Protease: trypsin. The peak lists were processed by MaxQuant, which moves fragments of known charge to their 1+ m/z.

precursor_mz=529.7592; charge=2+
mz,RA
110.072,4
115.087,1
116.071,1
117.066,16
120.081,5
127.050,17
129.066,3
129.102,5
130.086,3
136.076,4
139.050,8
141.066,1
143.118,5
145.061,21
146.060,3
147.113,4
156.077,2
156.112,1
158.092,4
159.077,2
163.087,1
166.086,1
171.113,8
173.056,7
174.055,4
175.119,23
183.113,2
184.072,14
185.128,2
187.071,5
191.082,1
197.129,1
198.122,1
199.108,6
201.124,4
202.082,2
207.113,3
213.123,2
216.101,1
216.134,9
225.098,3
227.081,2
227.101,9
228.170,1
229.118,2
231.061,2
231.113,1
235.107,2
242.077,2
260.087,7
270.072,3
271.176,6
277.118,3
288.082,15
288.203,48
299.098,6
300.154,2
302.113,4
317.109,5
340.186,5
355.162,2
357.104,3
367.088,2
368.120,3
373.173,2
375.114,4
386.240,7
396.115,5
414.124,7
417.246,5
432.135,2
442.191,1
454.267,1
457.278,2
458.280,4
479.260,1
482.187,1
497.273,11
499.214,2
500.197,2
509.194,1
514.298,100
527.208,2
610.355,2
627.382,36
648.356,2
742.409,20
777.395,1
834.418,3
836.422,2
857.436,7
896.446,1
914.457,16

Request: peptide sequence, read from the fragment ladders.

The uncharged mass of the precursor at m/z 529.7592 (2+) is 1057.504 Da.

y-ion series, C-terminus onward, starting at 19.018 (water plus a proton):
y1 175.119: +156.101 = R
y2 288.203: +113.084 = L/I
y3 417.246: +129.043 = E
y4 514.298: +97.052 = P
y5 627.382: +113.084 = L/I
y6 742.409: +115.027 = D
y7 857.436: +115.027 = D
y8 914.457: +57.021 = G
How far from the last y ion to MH+? 144.05 = perhaps G + S (order unknown)

Start at 1.007 (a proton) and follow the b series from the N-terminus:
b2 145.061: +144.054 = perhaps G + S (order unknown)
b3 202.082: +57.021 = G
b4 317.109: +115.027 = D
b5 432.135: +115.026 = D

Putting the steps together: <gap 144.054>GDDLPELR. This is not a full sequence. L stands for leucine or isoleucine, which have the same mass.

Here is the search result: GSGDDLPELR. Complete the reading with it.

144.054 Da is GS, whose residues add up to 144.053.
Total: 1057.504 Da calculated, 1057.504 Da from the precursor.

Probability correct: 0.99
Marked peaks: [(117.066, "a_2"), (127.050, "b_2-H2O"), (145.061, "b_2"), (158.092, "y_1-NH3"), (173.056, "internal-GD"), (175.119, "y_1"), (184.072, "b_3-H2O"), (199.108, "internal-PE-CO"), (201.124, "internal-DL-CO"), (202.082, "b_3"), (227.101, "internal-PE"), (229.118, "internal-DL"), (231.061, "internal-DD"), (242.077, "internal-SGD-H2O"), (260.087, "internal-SGD"), (271.176, "y_2-NH3"), (288.082, "internal-GDD"), (288.203, "y_2"), (299.098, "b_4-H2O"), (317.109, "b_4"), (340.186, "internal-LPE"), (375.114, "internal-SGDD"), (414.124, "b_5-H2O"), (417.246, "y_3"), (432.135, "b_5"), (497.273, "y_4-NH3"), (514.298, "y_4"), (527.208, "b_6-H2O"), (610.355, "y_5-NH3"), (627.382, "y_5"), (742.409, "y_6"), (857.436, "y_7"), (896.446, "y_8-H2O"), (914.457, "y_8")]